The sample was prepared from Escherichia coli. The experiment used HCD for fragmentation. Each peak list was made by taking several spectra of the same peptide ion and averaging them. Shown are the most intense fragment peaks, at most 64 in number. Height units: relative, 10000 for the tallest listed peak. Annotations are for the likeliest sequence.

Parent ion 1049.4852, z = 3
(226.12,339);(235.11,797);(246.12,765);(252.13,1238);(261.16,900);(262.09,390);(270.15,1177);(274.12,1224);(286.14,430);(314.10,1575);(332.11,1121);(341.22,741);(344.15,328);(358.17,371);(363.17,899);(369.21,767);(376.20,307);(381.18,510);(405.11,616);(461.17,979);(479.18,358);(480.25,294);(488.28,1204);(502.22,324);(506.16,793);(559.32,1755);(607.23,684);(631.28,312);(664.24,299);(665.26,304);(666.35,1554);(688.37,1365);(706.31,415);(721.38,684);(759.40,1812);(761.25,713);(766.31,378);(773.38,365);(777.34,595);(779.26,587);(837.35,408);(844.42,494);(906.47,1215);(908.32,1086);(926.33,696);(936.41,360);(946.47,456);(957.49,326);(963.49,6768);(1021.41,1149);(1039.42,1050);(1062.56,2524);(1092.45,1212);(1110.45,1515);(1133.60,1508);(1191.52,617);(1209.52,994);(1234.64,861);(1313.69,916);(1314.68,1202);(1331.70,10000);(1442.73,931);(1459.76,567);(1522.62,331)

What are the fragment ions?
{"261.16": "y2", "488.28": "y4", "559.32": "y5", "688.37": "y6", "759.40": "y7", "906.47": "y8", "963.49": "y9", "1062.56": "y10", "1133.60": "y11", "1234.64": "y12", "1331.70": "y13", "666.35": "y13++", "1459.76": "y14", "274.12": "b2", "664.24": "b5", "779.26": "b6", "926.33": "b7", "1039.42": "b8", "1110.45": "b9", "1209.52": "b10", "358.17": "y3-NH3", "946.47": "y9-NH3", "1313.69": "y13-H2O", "1314.68": "y13-NH3", "1442.73": "y14-NH3", "721.38": "y14-H2O++", "761.25": "b6-H2O", "908.32": "b7-H2O", "1021.41": "b8-H2O", "1092.45": "b9-H2O", "1191.52": "b10-H2O", "1522.62": "b13-H2O", "246.12": "a2", "226.12": "int QP", "235.11": "int SF", "252.13": "int PTA-H2O", "262.09": "int TC[Carbamidomethyl]", "270.15": "int PTA", "286.14": "int AVD", "314.10": "int DES-H2O", "332.11": "int DES", "344.15": "int VDE", "363.17": "int SFQ", "369.21": "int PTAV", "405.11": "int C[Carbamidomethyl]ED", "479.18": "int DESF", "506.16": "int TC[Carbamidomethyl]ED"}

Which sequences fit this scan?
SWTC[Carbamidomethyl]EDFLAVDESFQPTAVGFAEALNNK - almost certain